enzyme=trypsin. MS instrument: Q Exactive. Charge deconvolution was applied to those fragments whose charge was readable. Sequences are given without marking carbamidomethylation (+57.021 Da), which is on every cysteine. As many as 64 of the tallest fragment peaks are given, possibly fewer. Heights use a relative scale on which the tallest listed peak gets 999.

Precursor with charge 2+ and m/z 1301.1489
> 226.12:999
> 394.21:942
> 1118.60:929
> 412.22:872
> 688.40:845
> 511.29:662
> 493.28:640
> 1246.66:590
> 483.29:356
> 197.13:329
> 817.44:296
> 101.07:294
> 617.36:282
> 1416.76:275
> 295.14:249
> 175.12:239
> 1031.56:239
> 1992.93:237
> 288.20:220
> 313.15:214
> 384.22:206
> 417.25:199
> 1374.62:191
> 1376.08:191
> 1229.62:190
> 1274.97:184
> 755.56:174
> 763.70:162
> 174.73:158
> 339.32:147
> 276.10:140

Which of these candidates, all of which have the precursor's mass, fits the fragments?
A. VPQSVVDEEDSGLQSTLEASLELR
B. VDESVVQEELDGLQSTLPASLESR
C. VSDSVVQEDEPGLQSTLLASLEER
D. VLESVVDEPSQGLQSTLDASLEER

A (VPQSVVDEEDSGLQSTLEASLELR). For the b and y ions, the match counts are 13 for A, 1 for B, 6 for C and 1 for D.

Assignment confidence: almost certain, 99%
Fragment matches: imm(Q) at 101.07 | y1 at 175.12 | b2 at 197.13 | internal PQ at 226.12 | y2 at 288.20 | internal PQS-H2O at 295.14 | internal PQS at 313.15 | a4 at 384.22 | b4-H2O at 394.21 | b4 at 412.22 | y3 at 417.25 | a5 at 483.29 | b5-H2O at 493.28 | b5 at 511.29 | y5 at 617.36 | y6 at 688.40 | y7 at 817.44 | y9 at 1031.56 | y10 at 1118.60 | y11-NH3 at 1229.62 | y11 at 1246.66 | y13 at 1416.76